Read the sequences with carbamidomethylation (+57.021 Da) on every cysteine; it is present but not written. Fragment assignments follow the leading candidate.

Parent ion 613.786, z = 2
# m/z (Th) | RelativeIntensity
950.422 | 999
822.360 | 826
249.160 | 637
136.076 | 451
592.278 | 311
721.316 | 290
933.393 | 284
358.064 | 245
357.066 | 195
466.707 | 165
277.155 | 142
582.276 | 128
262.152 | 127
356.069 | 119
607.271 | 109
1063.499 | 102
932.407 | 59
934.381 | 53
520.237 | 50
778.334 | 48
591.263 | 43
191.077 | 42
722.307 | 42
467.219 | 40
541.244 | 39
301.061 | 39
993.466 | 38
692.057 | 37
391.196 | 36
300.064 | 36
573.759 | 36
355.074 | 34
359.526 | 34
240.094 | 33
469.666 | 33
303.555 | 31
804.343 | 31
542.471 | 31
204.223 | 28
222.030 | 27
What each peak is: 262.152 y2+, 391.196 y3+, 520.237 y4+, 607.271 y5+, 721.316 y6+, 822.360 y7+, 950.422 y8+, 1063.499 y9+, 277.155 b2+, 804.343 y7-H2O+, 932.407 y8-H2O+, 933.393 y8-NH3+, 466.707 y8-H2O++, 249.160 a2+, 136.076 Imm-Y
Putative peptide: YLQTNSEESR (confidence 99%)
Monoisotopic mass: 1225.5575 Da; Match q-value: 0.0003; Protein: Serine/threonine-protein kinase ppk5 isoform X1 (LOC113492627, A0A7E5VCG7); Organism: Trichoplusia ni; Neutral mass: 1225.557 Da; Stretches of unproven order: S9-R10

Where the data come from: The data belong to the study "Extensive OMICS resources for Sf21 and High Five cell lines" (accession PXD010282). Species listed for the study: Spodoptera frugiperda and Trichoplusia ni. Experimental condition: strain: High Five; material: cells; extract: tryptic peptides, high pH reversed-phase prefractionated; method: MaxQuant Andromeda peak list, HCD FTMS. enzyme=trypsin. Peaks come from MaxQuant's processed lists, in which most multiply charged fragments are given as 1+.